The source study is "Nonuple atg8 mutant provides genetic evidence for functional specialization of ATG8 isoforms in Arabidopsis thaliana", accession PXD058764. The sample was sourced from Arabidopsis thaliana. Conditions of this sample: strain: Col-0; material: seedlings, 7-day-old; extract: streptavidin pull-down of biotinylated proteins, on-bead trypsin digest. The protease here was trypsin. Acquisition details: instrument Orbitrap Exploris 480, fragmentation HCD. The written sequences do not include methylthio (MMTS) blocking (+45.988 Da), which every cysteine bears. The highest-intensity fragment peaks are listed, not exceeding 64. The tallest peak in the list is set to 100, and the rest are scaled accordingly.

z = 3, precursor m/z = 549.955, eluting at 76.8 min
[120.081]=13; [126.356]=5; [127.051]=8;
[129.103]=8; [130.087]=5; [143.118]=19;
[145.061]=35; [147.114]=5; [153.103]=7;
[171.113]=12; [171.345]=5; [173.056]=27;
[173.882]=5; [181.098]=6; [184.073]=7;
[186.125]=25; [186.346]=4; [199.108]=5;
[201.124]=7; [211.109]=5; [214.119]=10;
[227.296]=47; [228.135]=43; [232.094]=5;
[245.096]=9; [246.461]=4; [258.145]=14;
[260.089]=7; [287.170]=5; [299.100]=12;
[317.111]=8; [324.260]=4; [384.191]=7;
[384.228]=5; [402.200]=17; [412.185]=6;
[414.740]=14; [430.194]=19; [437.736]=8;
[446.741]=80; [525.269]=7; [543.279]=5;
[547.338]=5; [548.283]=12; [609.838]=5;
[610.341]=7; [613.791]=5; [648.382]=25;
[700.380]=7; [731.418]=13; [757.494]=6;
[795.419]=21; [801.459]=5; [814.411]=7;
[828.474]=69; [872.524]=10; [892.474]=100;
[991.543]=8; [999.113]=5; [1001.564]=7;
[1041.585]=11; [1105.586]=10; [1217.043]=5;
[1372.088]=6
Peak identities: 120.081 imm(F), 129.103 y1-18, 130.087 y1-17, 143.118 internal GL-28, 145.061 a2, 147.114 y1, 171.113 internal GL, 173.056 b2, 186.125 internal NV-28, 214.119 internal NV, 228.135 internal IN, 232.094 a3, 245.096 internal PM[Oxidation], 258.145 internal SGL, 260.089 b3, 299.100 b4-18, 317.111 b4, 402.200 a5, 412.185 b5-18, 414.740 y7-64^2, 430.194 b5, 437.736 y7-18^2, 446.741 y7^2, 525.269 b6-18, 543.279 b6, 547.338 y4, 609.838 y10^2, 610.341 y10^2 iso1, 648.382 y5, 731.418 y6-64, 795.419 y6, 828.474 y7-64, 892.474 y7, 991.543 y8, 1041.585 y9-64, 1105.586 y9
Hits:
1. N[Deamidated]GSGLINVPM[Oxidation]TFRPK | 0.98
Mods: deamidation on N1 and oxidation on M10 | Elemental formula: C72H118N20O22S | Calculated monoisotopic mass: 1646.8450 Da | Precursor neutral mass: 1646.843 Da | Order not shown by the fragments: N1-G2, F12-P14